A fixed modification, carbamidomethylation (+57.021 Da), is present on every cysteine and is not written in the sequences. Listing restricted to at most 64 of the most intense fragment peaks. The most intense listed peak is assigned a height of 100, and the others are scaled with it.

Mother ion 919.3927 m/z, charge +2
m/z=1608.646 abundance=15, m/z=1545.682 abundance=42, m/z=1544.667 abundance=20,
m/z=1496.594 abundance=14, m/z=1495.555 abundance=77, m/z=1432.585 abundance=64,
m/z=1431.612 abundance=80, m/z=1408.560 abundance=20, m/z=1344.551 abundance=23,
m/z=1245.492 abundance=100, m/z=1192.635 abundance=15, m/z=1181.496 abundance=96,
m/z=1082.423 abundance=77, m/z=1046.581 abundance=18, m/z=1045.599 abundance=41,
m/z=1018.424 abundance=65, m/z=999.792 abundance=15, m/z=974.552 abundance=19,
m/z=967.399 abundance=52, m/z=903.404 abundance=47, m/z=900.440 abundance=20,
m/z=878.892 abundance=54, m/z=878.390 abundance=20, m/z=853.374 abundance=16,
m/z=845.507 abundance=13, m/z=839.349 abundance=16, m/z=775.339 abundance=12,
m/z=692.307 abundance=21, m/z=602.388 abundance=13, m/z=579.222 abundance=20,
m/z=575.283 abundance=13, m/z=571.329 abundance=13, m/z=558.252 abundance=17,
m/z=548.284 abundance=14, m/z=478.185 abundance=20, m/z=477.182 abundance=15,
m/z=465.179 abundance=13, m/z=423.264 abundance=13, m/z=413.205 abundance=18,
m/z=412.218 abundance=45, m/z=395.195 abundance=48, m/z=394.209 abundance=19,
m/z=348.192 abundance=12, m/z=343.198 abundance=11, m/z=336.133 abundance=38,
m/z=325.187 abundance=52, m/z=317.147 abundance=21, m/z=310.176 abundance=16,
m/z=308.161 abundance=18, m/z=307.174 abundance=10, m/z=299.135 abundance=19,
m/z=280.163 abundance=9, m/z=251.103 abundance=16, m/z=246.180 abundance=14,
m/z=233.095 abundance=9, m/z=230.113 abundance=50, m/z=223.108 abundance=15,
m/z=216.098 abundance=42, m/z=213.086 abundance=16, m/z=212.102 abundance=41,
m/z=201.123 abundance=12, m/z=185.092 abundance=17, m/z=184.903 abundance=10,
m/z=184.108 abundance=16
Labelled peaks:
y4: 579.222
y5: 692.307
y6: 839.349
y7: 967.399
y8: 1082.423
y9: 1245.492
y10: 1408.560
y11: 1495.555
y12: 1608.646
b2: 230.113
b3: 343.198
y6-CH4SO: 775.339
y7-CH4SO: 903.404
y8-CH4SO: 1018.424
y9-CH4SO: 1181.496
y10-CH4SO: 1344.551
y12-CH4SO: 1544.667
b2-H2O: 212.102
b2-NH3: 213.086
b3-H2O: 325.187
b4-H2O: 412.218
b4-NH3: 413.205
b5-H2O: 575.283
b7-H2O: 853.374
Putative IDs:
1. QTLSYYDQM(ox)LN(deam)ECR (fairly high, 90%)
PTMs: oxidation on M9 and deamidation on N11; Molecular formula: C76H116N20O29S2; Cleavages seen: 9 of 13; Source protein: Iron-containing redox enzyme family protein (Bd2464, Q6MKD5); Position in protein: 191-204; Residues whose order the peaks leave open: Q1-T2, N11-R14

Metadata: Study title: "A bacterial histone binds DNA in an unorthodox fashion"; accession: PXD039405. Sample details: organism: Bdellovibrio bacteriovorus; material: cells; extract: whole cell extract; method: Q Exactive, HCD, 120 min gradient. The peptides come from proteins digested with trypsin. MS/MS fragmentation: HCD.